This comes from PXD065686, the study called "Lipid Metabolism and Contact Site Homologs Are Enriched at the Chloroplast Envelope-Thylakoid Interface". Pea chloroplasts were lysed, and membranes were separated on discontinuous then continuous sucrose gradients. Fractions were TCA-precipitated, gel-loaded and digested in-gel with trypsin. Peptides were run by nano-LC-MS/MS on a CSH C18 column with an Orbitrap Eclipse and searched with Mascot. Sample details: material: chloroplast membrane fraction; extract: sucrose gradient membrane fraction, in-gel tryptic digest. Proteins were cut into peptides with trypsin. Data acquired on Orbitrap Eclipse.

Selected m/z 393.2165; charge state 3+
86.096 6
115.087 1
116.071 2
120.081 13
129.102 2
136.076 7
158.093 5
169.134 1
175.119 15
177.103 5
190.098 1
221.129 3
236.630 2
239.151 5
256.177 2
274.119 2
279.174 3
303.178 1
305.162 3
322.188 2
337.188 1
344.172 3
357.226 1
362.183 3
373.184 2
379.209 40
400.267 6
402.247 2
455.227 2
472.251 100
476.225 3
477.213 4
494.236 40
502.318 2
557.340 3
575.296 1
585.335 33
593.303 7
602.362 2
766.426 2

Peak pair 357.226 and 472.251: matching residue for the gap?
Delta = 115.025; match: aspartate (D) (residue mass 115.027).

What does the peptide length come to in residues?
Length: 10 residues.

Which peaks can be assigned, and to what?
472.251 b4
494.236 y4
379.209 y3
585.335 b5
175.119 y1
120.081 b2-NH3++
593.303 y5
86.096 imm. L/I
158.093 y1-NH3
239.151 b2-NH3
477.213 y4-NH3
557.340 a5
305.162 y2-NH3
476.225 y4-H2O
362.183 y3-NH3
322.188 y2
256.177 b2
373.184 internal RTD
455.227 b4-NH3
236.630 b4++
357.226 b3
575.296 y5-H2O

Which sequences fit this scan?
VRTDIVDGFR
Confidence: 99%

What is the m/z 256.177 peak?
That peak, m/z 256.177, is b2: the first 2 residues (VR), charge 1+.